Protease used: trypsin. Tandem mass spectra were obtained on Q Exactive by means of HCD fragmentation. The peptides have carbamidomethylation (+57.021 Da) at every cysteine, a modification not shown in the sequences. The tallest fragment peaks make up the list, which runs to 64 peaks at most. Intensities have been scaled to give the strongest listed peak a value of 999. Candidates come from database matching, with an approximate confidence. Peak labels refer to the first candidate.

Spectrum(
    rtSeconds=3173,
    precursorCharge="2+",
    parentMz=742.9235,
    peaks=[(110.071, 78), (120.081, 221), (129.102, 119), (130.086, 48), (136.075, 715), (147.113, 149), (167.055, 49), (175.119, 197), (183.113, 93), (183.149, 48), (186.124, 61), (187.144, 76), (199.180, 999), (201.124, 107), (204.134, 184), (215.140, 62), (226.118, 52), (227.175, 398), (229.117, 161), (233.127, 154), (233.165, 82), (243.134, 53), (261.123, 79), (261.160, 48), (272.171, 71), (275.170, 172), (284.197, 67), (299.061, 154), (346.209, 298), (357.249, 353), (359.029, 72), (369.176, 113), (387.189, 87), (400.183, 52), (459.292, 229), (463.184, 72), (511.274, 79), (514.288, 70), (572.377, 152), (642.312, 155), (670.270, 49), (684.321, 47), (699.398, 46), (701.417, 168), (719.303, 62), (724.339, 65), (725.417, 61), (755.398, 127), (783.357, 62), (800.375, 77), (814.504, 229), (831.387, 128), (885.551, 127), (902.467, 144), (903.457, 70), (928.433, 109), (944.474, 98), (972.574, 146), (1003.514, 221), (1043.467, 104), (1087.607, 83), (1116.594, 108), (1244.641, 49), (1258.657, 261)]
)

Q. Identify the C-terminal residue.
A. Lysine (K).

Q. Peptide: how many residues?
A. Its length is 15 residues.

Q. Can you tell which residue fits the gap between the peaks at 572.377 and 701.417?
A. Peak-to-peak difference 129.040; matches glutamate (E), residue mass 129.043.

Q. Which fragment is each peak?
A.
147.113  y1 +K
204.134  y2 +G
275.170  y3 +A
346.209  y4 +A
459.292  y5 +I
572.377  y6 +I
701.417  y7 +E
814.504  y8 +L
972.574  y10 +SA
1087.607  y11 +D
1258.657  y13 +GN
227.175  b2 +LL
284.197  b3 +G
129.102  y1-H2O
130.086  y1-NH3
186.124  y2-H2O
199.180  a2
215.140  int(LE-CO)
243.134  int(LE)
387.189  int(DSAL)
400.183  int(LGND)

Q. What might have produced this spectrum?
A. {"LLGNDSALEIIAAGK": "99%"}

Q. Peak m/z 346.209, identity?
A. The m/z 346.209 peak is y4, meaning the last 4 residues (AAGK), charge 1+.

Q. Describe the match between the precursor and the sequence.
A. We calculate m/z 742.9196, so the error is +5.3 ppm.

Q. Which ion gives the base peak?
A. At m/z 199.180: a2, corresponding to the first 2 residues (LL), charge 1+, minus CO.